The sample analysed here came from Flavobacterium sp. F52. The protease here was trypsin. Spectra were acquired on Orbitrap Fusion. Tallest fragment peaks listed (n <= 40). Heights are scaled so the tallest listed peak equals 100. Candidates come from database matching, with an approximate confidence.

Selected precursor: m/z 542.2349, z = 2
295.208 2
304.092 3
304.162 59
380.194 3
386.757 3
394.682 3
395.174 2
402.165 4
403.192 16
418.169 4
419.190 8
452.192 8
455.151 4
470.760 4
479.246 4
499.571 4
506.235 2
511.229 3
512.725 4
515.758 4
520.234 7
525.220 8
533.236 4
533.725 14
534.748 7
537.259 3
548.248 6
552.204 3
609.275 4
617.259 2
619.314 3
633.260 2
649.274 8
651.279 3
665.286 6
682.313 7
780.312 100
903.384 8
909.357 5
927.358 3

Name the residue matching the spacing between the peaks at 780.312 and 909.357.
A difference of 129.045 is observed; it matches glutamate (E), residue mass 129.043.

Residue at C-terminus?
That is arginine (R).

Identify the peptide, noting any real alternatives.
YDRTEDER, 0.98

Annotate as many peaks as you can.
- 304.16: y2
- 394.68: y6-17(2+)
- 402.17: y3-17
- 403.19: y6(2+)
- 418.17: b3-17
- 419.19: y3
- 452.19: y7-17(2+)
- 533.24: precursor-18(2+)
- 533.73: precursor-17(2+)
- 649.27: y5
- 665.29: b5
- 780.31: b6
- 903.38: y7-17
- 909.36: b7